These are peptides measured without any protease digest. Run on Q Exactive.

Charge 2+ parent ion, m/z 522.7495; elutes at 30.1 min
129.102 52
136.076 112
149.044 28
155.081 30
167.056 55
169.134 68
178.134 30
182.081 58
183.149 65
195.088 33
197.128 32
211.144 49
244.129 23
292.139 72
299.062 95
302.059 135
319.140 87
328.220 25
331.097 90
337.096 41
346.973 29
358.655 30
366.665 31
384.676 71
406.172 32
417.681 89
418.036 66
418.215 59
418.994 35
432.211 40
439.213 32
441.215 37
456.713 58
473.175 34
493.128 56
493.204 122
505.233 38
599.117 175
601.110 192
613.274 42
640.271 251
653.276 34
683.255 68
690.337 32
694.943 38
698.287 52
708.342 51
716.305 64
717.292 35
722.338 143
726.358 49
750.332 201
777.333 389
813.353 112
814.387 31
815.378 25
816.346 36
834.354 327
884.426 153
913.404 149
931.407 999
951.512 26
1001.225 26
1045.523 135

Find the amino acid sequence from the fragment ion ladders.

The precursor has m/z 522.7495 and charge 2+, which gives a neutral mass of 1043.484 Da.

y ions in order from the C-terminus, measured from water plus a proton (19.018):
y1 182.081: +163.063 = Y
y2 319.140: +137.059 = H
y3 406.172: +87.032 = S
y4 493.204: +87.032 = S
y5 640.271: +147.067 = F
y6 777.333: +137.062 = H
y7 834.354: +57.021 = G
y8 931.407: +97.053 = P
Interval from the last y ion to the full peptide (MH+): 113.08 = L/I

b ions: N-terminus first, starting mass one proton (1.007):
b2 211.144: +210.137 = a gap consistent with L/I + P
b 726.358: +515.214 = an unread stretch
Mass difference, last b ion to MH+ minus H2O: 300.12 = a gap consistent with H + Y, or N + W

With a calculated mass of 1043.482 Da, LPGHFSSHY is the matched peptide. These steps cannot tell L from I.

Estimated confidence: high, 99%
Peak assignments: 182.081 y1; 319.140 y2; 406.172 y3; 493.204 y4; 640.271 y5; 777.333 y6; 834.354 y7; 417.681 y7++; 931.407 y8; 211.144 b2; 726.358 b7; 432.211 b8++; 816.346 y7-H2O; 913.404 y8-H2O; 708.342 b7-H2O; 183.149 a2; 155.081 internal PG; 195.088 internal GH; 292.139 internal PGH; 439.213 internal PGHF; 613.274 internal PGHFSS; 136.076 Y immonium